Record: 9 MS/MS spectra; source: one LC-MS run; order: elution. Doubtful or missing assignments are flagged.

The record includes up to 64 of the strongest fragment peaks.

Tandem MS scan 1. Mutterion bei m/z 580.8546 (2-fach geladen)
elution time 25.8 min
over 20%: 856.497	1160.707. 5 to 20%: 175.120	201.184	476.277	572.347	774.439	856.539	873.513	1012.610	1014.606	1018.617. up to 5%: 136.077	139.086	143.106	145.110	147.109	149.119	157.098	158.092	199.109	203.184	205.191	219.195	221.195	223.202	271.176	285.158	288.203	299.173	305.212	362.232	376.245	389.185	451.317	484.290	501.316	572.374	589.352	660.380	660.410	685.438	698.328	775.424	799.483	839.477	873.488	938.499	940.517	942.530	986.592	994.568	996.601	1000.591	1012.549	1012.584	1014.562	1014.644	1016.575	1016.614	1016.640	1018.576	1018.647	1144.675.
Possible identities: {"[iTRAQ8plex]-GNLANVIR": "99%"}
Modified residues: an iTRAQ 8-plex tag on the N-terminus
Marked peaks: 158.092 -> y1-NH3, 175.120 -> y1, 271.176 -> y2-NH3, 285.158 -> int. ANV, 288.203 -> y2, 299.173 -> int. NLA, 305.212 -> cleaved tag, 362.232 -> b1, 476.277 -> b2, 484.290 -> y4-NH3, 501.316 -> y4, 572.347 -> y5, 589.352 -> b3, 660.410 -> b4, 685.438 -> y6, 774.439 -> b5, 799.483 -> y7, 856.497 -> b6-NH3, 873.513 -> b6, 986.592 -> b7, 1160.707 -> precursor

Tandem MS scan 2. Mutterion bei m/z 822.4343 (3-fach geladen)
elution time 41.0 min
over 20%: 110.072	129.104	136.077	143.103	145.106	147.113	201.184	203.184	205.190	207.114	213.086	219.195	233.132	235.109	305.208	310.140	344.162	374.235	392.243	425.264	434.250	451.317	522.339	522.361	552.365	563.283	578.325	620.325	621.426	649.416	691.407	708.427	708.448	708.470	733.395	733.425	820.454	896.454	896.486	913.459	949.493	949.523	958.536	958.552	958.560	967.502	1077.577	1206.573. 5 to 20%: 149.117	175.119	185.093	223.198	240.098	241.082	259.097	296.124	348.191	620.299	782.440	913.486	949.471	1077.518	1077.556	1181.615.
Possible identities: {"[iTRAQ8plex]-SWIEEQEM[Oxidation]GSFLSVAK[iTRAQ8plex]": "99%"}
Modified residues: an iTRAQ 8-plex tag on the N-terminus, oxidation on M8 and an iTRAQ 8-plex tag on K16
Source protein: Cytosol aminopeptidase (LAP3, A0ABI7ZES9)
Organism: Felis catus
Marked peaks: 348.191 -> int. SFL, 392.243 -> b1, 451.317 -> y1, 522.361 -> y2, 578.325 -> b2, 621.426 -> y3, 691.407 -> b3, 708.448 -> y4, 820.454 -> b4, 949.493 -> b5, 1077.556 -> b6, 1206.573 -> b7

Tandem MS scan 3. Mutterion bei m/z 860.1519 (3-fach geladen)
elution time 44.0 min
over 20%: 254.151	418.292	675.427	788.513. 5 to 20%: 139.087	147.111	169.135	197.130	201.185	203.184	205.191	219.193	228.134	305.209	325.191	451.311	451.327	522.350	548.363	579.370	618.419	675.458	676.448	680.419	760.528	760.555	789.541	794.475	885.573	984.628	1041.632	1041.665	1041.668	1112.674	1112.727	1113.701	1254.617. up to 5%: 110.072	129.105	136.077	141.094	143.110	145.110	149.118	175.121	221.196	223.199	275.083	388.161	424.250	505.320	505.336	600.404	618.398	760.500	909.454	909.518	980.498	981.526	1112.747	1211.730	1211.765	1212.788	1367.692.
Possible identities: {"[iTRAQ8plex]-ISLGLPVGAVINC[Carbamidomethyl]ADNTGAK[iTRAQ8plex]": "99%"}
Modified residues: an iTRAQ 8-plex tag on the N-terminus, carbamidomethylation on C13 and an iTRAQ 8-plex tag on K20
Source protein: Large ribosomal subunit protein uL14 (RPL23, A0ABI8AEE6)
Organism: Felis catus
Marked peaks: 169.135 -> int. PV-CO, 197.130 -> int. PV, 228.134 -> int. IN, 254.151 -> int. PVG, 305.209 -> cleaved tag, 388.161 -> int. INC[Carbamidomethyl], 418.292 -> b1, 424.250 -> int. PVGAV, 451.311 -> y1, 505.336 -> b2, 522.350 -> y2, 579.370 -> y3, 600.404 -> b3-H2O, 618.419 -> b3, 675.427 -> b4, 680.419 -> y4, 788.513 -> b5, 794.475 -> y5, 885.573 -> b6, 984.628 -> b7, 1041.665 -> b8, 1211.765 -> b10, 1254.617 -> y9, 1367.692 -> y10

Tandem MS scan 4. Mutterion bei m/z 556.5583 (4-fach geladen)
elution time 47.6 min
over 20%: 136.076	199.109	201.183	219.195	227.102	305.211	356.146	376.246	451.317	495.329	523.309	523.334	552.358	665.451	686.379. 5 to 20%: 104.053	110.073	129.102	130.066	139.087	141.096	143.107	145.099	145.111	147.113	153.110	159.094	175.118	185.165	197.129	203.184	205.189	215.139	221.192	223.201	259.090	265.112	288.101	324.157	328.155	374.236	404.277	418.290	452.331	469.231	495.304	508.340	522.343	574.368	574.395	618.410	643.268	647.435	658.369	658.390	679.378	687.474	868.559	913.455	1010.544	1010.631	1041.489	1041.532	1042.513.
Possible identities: {"[iTRAQ8plex]-AFYPEEISSMVLTK[iTRAQ8plex]": "99%"}
Modified residues: an iTRAQ 8-plex tag on the N-terminus and an iTRAQ 8-plex tag on K14
Marked peaks: 104.053 -> M immonium, 136.076 -> Y immonium, 197.129 -> int. LT-H2O, 199.109 -> int. PE-CO, 215.139 -> int. LT, 227.102 -> int. PE, 259.090 -> int. EE, 305.211 -> cleaved tag, 356.146 -> int. PEE, 376.246 -> b1, 451.317 -> y1, 469.231 -> int. PEEI, 495.329 -> a2, 523.309 -> b2, 552.358 -> y2, 647.435 -> y3-H2O, 658.390 -> a3, 665.451 -> y3, 686.379 -> b3, 1041.532 -> b6

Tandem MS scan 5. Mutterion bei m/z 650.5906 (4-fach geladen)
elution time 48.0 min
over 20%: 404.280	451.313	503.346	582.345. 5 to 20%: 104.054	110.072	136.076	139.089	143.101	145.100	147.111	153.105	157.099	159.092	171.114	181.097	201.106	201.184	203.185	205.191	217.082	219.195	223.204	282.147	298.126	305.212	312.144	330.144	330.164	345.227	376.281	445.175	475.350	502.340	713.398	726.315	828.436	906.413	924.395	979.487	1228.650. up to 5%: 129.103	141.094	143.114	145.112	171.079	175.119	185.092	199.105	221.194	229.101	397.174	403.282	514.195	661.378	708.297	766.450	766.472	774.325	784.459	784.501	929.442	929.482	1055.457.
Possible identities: {"[iTRAQ8plex]-VVPPSPMTDPTMLTDMMK[iTRAQ8plex]": "90%"}
Modified residues: an iTRAQ 8-plex tag on the N-terminus and an iTRAQ 8-plex tag on K18
Source protein: ER membrane protein complex subunit 3 (EMC3, A0ABI7WZW1)
Organism: Felis catus
Marked peaks: 104.054 -> M immonium, 171.114 -> int. PT-CO, 181.097 -> int. PT-H2O, 185.092 -> int. PS, 199.105 -> int. PT, 201.106 -> int. PM-CO, 217.082 -> int. TD, 229.101 -> int. PM, 282.147 -> int. PPS, 305.212 -> cleaved tag, 330.164 -> int. LTD, 376.281 -> a1, 404.280 -> b1, 445.175 -> int. PMTD, 451.313 -> y1, 475.350 -> a2, 503.346 -> b2, 713.398 -> y3, 766.472 -> b5-H2O, 784.501 -> b5, 828.436 -> y4, 929.482 -> y5, 1228.650 -> b9

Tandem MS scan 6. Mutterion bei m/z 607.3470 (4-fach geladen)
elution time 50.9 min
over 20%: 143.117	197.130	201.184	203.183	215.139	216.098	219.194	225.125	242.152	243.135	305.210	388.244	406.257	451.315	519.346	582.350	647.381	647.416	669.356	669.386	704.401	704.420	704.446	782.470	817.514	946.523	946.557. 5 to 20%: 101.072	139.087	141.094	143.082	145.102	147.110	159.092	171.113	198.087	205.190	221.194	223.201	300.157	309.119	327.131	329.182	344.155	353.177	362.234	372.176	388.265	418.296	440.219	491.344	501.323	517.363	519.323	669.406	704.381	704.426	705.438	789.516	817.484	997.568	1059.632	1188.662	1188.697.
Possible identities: {"[iTRAQ8plex]-TLQGLEIELQSQLSMK[iTRAQ8plex]": "60%", "[iTRAQ8plex]-TIQGLEIELQSQLSMK[iTRAQ8plex]": "35%"}
The sequence fits with Ile and with Leu.
Marked peaks (first sequence): 101.072 -> Q immonium, 300.157 -> int. GLE, 305.210 -> cleaved tag, 329.182 -> int. LQS, 344.155 -> int. QSQ, 372.176 -> int. EIE, 406.257 -> b1, 451.315 -> y1, 491.344 -> a2, 519.346 -> b2, 582.350 -> y2, 647.416 -> b3, 669.386 -> y3, 704.426 -> b4, 782.470 -> y4, 789.516 -> a5, 817.514 -> b5, 946.557 -> b6, 997.568 -> y6, 1059.632 -> b7, 1188.662 -> b8

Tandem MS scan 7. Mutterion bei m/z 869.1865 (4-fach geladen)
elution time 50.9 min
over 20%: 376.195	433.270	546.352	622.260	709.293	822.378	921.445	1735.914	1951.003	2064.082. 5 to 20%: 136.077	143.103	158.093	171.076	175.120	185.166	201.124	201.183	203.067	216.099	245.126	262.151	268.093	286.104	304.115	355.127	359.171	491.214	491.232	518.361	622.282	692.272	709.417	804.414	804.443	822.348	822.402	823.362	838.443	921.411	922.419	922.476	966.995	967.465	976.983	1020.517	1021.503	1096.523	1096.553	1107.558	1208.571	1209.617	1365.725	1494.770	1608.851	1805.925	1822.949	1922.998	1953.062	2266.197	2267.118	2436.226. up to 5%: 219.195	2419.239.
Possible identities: {"[iTRAQ8plex]-QLYEEEIRELQSQISDTSVVLSMDNSR": "99%"}
Modified residues: an iTRAQ 8-plex tag on the N-terminus
Source protein: Keratin, type II cytoskeletal 8 (KRT8, A0ABI8AMH6)
Organism: Felis catus
Marked peaks: 136.077 -> Y immonium, 158.093 -> y1-NH3, 175.120 -> y1, 201.124 -> int. IS, 203.067 -> int. SD, 216.099 -> int. QS, 245.126 -> y2-NH3, 262.151 -> y2, 286.104 -> int. SDT-H2O, 304.115 -> int. SDT, 359.171 -> y3-NH3, 376.195 -> y3, 433.270 -> b1, 491.214 -> y4, 518.361 -> a2, 546.352 -> b2, 622.260 -> y5, 692.272 -> y6-NH3, 709.293 -> y6, 709.417 -> b3, 804.443 -> b10²⁺, 822.378 -> y7, 921.445 -> y8, 966.995 -> b13-H2O²⁺, 1020.517 -> y9, 1096.553 -> b6, 1107.558 -> y10, 1208.571 -> y11, 1209.617 -> b7, 1365.725 -> b8, 1494.770 -> b9, 1735.914 -> b11, 1805.925 -> b12-NH3, 1822.949 -> b12, 1922.998 -> a13, 1951.003 -> b13, 2064.082 -> b14, 2436.226 -> b18-H2O

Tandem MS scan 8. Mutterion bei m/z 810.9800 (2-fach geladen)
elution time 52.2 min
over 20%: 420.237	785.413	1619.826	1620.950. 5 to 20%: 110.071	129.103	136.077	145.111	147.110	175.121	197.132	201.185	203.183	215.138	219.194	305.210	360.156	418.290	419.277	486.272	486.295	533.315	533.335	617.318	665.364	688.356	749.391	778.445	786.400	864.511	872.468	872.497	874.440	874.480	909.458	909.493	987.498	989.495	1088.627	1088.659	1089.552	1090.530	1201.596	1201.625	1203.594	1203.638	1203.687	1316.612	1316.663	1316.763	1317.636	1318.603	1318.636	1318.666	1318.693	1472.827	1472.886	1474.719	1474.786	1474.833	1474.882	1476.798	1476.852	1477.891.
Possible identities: {"[iTRAQ8plex]-LDAFLVLEQLR": "90%"}
Modified residues: an iTRAQ 8-plex tag on the N-terminus
Source protein: Myosin heavy chain 11 (MYH11, A0ABI7XLU1)
Organism: Felis catus
Marked peaks: 175.121 -> y1, 418.290 -> b1, 533.315 -> b2, 864.511 -> b5, 1088.659 -> y9, 1203.687 -> y10, 1316.763 -> b9-NH3

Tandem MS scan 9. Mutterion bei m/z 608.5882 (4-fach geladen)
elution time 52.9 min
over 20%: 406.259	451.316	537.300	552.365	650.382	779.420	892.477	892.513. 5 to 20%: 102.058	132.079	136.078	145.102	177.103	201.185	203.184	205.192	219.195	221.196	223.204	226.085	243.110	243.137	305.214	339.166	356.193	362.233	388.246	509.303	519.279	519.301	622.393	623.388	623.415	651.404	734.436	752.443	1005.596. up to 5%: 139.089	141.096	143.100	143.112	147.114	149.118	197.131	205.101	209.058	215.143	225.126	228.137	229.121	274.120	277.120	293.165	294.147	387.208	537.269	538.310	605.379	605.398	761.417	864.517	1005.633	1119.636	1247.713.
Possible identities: {"[iTRAQ8plex]-TMLELLNQLDGFEATK[iTRAQ8plex]": "99%"}
Modified residues: an iTRAQ 8-plex tag on the N-terminus and an iTRAQ 8-plex tag on K16
Source protein: Proteasome 26S subunit, ATPase 5 (PSMC5, A0ABI7XDB5)
Organism: Felis catus
Marked peaks: 243.110 -> int. NQ, 277.120 -> int. FE, 305.214 -> cleaved tag, 356.193 -> int. LNQ, 406.259 -> b1, 451.316 -> y1, 509.303 -> a2, 537.300 -> b2, 552.365 -> y2, 605.398 -> y3-H2O, 622.393 -> a3, 650.382 -> b3, 734.436 -> y4-H2O, 752.443 -> y4, 761.417 -> b4-H2O, 779.420 -> b4, 864.517 -> a5, 892.513 -> b5, 1005.596 -> b6, 1119.636 -> b7

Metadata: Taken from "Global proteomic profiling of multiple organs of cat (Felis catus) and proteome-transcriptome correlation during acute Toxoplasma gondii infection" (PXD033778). The sample originates from Felis catus. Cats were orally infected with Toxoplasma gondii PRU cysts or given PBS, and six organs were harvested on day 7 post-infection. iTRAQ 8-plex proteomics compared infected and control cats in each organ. Sample conditions: time: 7 days post-infection. Protein digestion was performed with trypsin. Measurements were performed with TripleTOF 5600 as the instrument.